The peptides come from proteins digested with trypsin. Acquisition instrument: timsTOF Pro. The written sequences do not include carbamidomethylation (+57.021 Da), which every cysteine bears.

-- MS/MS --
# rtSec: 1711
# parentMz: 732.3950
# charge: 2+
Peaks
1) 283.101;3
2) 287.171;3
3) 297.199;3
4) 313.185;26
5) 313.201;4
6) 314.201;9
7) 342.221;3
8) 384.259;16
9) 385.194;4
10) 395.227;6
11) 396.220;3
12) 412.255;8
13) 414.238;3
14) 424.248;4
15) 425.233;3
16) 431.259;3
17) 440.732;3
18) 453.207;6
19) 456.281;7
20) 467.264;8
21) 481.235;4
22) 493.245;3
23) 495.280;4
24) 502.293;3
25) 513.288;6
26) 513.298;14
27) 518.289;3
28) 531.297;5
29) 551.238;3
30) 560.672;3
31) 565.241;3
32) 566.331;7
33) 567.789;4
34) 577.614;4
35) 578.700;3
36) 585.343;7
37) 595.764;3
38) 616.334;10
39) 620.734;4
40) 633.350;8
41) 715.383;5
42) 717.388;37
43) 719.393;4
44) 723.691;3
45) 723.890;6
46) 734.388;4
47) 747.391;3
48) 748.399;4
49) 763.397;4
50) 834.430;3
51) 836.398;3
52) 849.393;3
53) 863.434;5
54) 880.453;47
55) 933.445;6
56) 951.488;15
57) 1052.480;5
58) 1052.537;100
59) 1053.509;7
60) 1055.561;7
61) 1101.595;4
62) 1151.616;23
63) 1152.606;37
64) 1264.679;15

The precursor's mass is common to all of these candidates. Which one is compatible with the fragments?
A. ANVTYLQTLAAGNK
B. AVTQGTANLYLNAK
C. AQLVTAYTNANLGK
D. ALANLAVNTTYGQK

AQLVTAYTNANLGK, labeled C. Per candidate, the matched b and y ions number 0 for A, 0 for B, 14 for C and 0 for D.

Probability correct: 99%
What each peak is:
y10: 1052.537
y8: 880.453
y7: 717.388
b3: 313.185
y11: 1151.616
a4: 384.259
y9: 951.488
y12: 1264.679
b5: 513.298
y6: 616.334
b4: 412.255
b6-H2O: 566.331
b4-NH3: 395.227
parent-NH3²⁺: 723.890
y8-NH3: 863.434
y11-NH3²⁺: 567.789
y4-NH3: 414.238
y8²⁺: 440.732
b7: 747.391
y5: 502.293
y4: 431.259